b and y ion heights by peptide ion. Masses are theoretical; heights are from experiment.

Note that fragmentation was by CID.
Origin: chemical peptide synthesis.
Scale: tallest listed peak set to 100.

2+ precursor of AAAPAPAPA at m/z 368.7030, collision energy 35
143.081:8[b2] 187.108:87[y2] 214.119:20[b3] 258.145:4[y3]
311.171:6[b4] 355.198:20[y4] 382.208:20[b5] 426.235:6[y5]
479.261:4[b6] 523.287:41[y6] 550.298:100[b7] 594.325:10[y7]

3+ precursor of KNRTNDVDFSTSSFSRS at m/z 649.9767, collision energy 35
243.145:3[b2] 262.151:4[y2] 307.672:3[b5²⁺] 349.183:13[y3]
365.186:39[b6²⁺] 386.185:1[y7²⁺] 399.246:4[b3] 414.720:31[b7²⁺]
472.233:87[b8²⁺] 496.251:42[y4] 500.294:4[b4] 503.235:4[y9²⁺]
545.767:52[b9²⁺] 560.749:1[y10²⁺] 583.283:67[y5] 589.283:33[b10²⁺]
610.283:1[y11²⁺] 614.337:16[b5] 639.807:39[b11²⁺] 670.315:100[y6]
683.323:24[b12²⁺] 724.818:3[y13²⁺] 726.839:25[b13²⁺] 729.364:15[b6]
771.363:90[y7] 775.342:4[y14²⁺] 800.374:15[b14²⁺] 828.432:15[b7]
843.890:6[b15²⁺] 853.392:16[y15²⁺] 858.395:91[y8] 910.414:58[y16²⁺]
921.940:4[b16²⁺] 943.459:18[b8] 1005.464:57[y9] 1090.528:6[b9]
1120.491:21[y10] 1177.560:3[b10] 1219.559:10[y11]

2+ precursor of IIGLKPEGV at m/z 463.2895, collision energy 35
227.175:30[b2] 284.197:2[b3] 397.281:4[b4] 401.203:2[y4]
406.747:2[y8²⁺] 525.376:1[b5] 529.298:7[y5] 642.382:2[y6]
699.404:100[y7] 751.471:2[b7] 808.493:1[b8] 812.488:2[y8]

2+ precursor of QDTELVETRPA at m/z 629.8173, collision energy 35
187.108:13[y2] 244.093:10[b2] 343.209:37[y3] 345.140:17[b3]
393.229:13[y7²⁺] 444.257:27[y4] 457.751:10[y8²⁺] 474.183:3[b4]
508.275:7[y9²⁺] 536.767:47[b9²⁺] 565.788:3[y10²⁺] 573.299:97[y5]
585.293:100[b10²⁺] 587.267:20[b5] 672.367:50[y6] 686.336:7[b6]
785.452:17[y7] 815.378:13[b7] 914.494:7[y8] 916.426:13[b8]
1015.542:7[y9] 1072.527:90[b9]

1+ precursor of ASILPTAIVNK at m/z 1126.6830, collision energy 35
360.224:4[y3] 385.245:2[b4] 473.308:9[y4] 482.297:18[b5]
544.345:9[y5] 583.345:3[b6] 645.393:1[y6] 654.382:15[b7]
742.446:100[y7] 767.466:14[b8] 855.530:24[y8] 866.535:10[b9]
968.614:9[y9] 980.578:6[b10] 1055.646:2[y10]

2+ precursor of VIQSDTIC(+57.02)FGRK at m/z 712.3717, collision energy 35
213.160:3[b2] 303.214:2[y2] 341.218:11[b3] 360.235:12[y3]
428.250:3[b4] 441.237:7[y7²⁺] 498.750:2[y8²⁺] 507.304:20[y4]
542.266:11[y9²⁺] 543.277:13[b5] 606.296:100[y10²⁺] 639.319:3[b11²⁺]
644.325:8[b6] 662.838:48[y11²⁺] 667.334:66[y5] 757.409:4[b7]
780.419:19[y6] 881.466:65[y7] 917.440:3[b8] 996.493:24[y8]
1083.525:65[y9] 1121.530:2[b10] 1211.584:36[y10] 1277.631:8[b11]

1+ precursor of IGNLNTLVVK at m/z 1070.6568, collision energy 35
345.250:6[y3] 398.240:20[b4] 458.334:31[y4] 512.283:14[b5]
559.381:33[y5] 613.330:25[b6] 673.424:47[y6] 726.414:37[b7]
786.508:22[y7] 825.483:100[b8] 900.551:27[y8] 924.551:71[b9]
957.573:14[y9]

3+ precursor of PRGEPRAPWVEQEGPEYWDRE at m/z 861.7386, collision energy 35
254.161:2[b2] 304.162:10[y2] 347.193:4[b6²⁺] 419.188:2[y3]
440.225:22[b4] 524.278:2[b9²⁺] 573.812:2[b10²⁺] 605.268:4[y4]
638.333:10[b11²⁺] 693.379:2[b6] 702.363:6[b12²⁺] 719.299:2[y11²⁺]
764.416:1[b7] 766.884:35[b13²⁺] 768.331:24[y5] 795.395:8[b14²⁺]
843.921:3[b15²⁺] 897.374:2[y6] 908.442:33[b16²⁺] 910.400:2[y14²⁺]
989.974:10[b17²⁺] 994.427:9[y7] 1023.969:2[y16²⁺] 1047.548:1[b9]
1051.448:27[y8] 1072.495:100[y17²⁺] 1083.014:6[b18²⁺] 1140.527:65[b19²⁺]
1165.527:21[y19²⁺] 1180.491:5[y9] 1308.549:7[y10] 1437.592:3[y11]
1536.660:1[y12] 1819.792:2[y14] 1890.829:1[y15]

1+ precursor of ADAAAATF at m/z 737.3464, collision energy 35
258.108:3[b3] 267.134:3[y2] 329.146:6[b4] 400.183:19[b5]
409.208:6[y4] 471.220:74[b6] 551.282:16[y6] 572.267:100[b7]

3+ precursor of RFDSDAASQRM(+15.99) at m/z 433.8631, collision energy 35
166.053:5[y1] 225.610:3[y3²⁺] 269.126:44[y4²⁺] 304.645:36[y5²⁺]
311.135:3[b5²⁺] 322.154:17[y2] 340.163:7[y6²⁺] 346.654:31[b6²⁺]
382.172:66[b7²⁺] 397.677:3[y7²⁺] 419.204:6[b3] 425.688:16[b8²⁺]
450.213:31[y3] 489.717:7[b9²⁺] 506.236:3[b4] 537.245:100[y4]
567.768:13[b10²⁺] 572.240:1[y10²⁺] 608.282:16[y5] 621.263:50[b5]
679.319:1[y6] 692.300:60[b6] 763.337:22[b7]

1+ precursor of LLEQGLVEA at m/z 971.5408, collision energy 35
356.218:3[b3] 484.277:9[b4] 541.298:6[b5] 616.330:10[y6]
654.382:32[b6] 745.373:9[y7] 753.451:100[b7] 882.493:81[b8]

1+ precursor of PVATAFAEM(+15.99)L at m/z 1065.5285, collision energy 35
369.213:4[b4] 408.180:5[y3] 440.250:11[b5] 479.217:6[y4]
587.319:48[b6] 626.285:36[y5] 658.356:30[b7] 697.323:14[y6]
787.398:100[b8] 798.370:24[y7] 869.407:24[y8] 934.434:94[b9]
968.476:3[y9]

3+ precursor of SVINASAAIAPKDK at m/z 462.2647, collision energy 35
187.108:6[b2] 450.761:2[y9²⁺] 486.280:2[y10²⁺] 543.301:7[y11²⁺]
599.843:100[y12²⁺]